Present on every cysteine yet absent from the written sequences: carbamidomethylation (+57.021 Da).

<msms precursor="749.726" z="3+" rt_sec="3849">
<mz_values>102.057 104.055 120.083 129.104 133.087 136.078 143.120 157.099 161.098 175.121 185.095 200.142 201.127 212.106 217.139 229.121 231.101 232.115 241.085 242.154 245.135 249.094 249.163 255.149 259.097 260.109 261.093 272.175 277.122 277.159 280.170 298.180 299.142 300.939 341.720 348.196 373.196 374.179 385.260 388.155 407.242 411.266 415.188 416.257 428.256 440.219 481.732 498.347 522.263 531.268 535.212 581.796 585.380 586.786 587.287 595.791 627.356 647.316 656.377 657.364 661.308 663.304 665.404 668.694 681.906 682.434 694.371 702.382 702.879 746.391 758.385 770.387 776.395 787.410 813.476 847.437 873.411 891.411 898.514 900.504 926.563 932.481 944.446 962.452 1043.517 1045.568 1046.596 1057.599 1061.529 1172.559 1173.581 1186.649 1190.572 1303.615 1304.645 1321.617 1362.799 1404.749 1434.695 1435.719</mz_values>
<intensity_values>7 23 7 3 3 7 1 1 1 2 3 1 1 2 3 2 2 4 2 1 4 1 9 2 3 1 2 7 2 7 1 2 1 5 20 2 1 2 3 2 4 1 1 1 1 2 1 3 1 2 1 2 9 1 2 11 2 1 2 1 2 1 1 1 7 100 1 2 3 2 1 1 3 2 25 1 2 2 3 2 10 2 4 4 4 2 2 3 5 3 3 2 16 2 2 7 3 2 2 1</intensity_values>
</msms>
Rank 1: EEFEKIDAVEMLMPSLLPR
Reliability: 99%
Explained intensity: 76%
Order taken from the database: F3-E4, D7-A8
Matched peaks: y1 at 175.12; y2 at 272.18; y3 at 385.26; y4 at 498.35; y5 at 585.38; y6 at 682.43; y6++ at 341.72; y7 at 813.48; y7++ at 407.24; y8 at 926.56; y9 at 1057.60; y10 at 1186.65; b2 at 259.10; b4 at 535.21; b5 at 663.30; b6 at 776.40; b8 at 962.45; b8++ at 481.73; b9 at 1061.53; b9++ at 531.27; b10 at 1190.57; b10++ at 595.79; b11 at 1321.62; b11++ at 661.31; b12 at 1434.70; y2-NH3 at 255.15; y6-NH3 at 665.40; b2-H2O at 241.09; b3-H2O at 388.16; b6-H2O at 758.39; b7-H2O at 873.41; b8-H2O at 944.45; b9-H2O at 1043.52; b9-H2O++ at 522.26; b10-H2O at 1172.56; b10-H2O++ at 586.79; b11-H2O at 1303.62; a1 at 102.06; a2 at 231.10; internal PS-CO at 157.10; internal PS at 185.10; internal SL at 201.13; internal ML-CO at 217.14; internal ID at 229.12; internal ML at 245.14; internal EM at 261.09; internal EF at 277.12; internal PSL-H2O at 280.17; internal PSL at 298.18; internal EML at 374.18; internal PSLL at 411.27; internal DAVE at 415.19; internal KIDA at 428.26; imm(M) at 104.06; imm(F) at 120.08; b10-H2O++ 13C at 587.29

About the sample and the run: Conditions of this sample: material: bacterial cells; medium: meat simulation medium; time: exponential growth phase. The digesting enzyme was trypsin. The peptide ions were fragmented by HCD; the mass spectrometer was Q Exactive HF-X.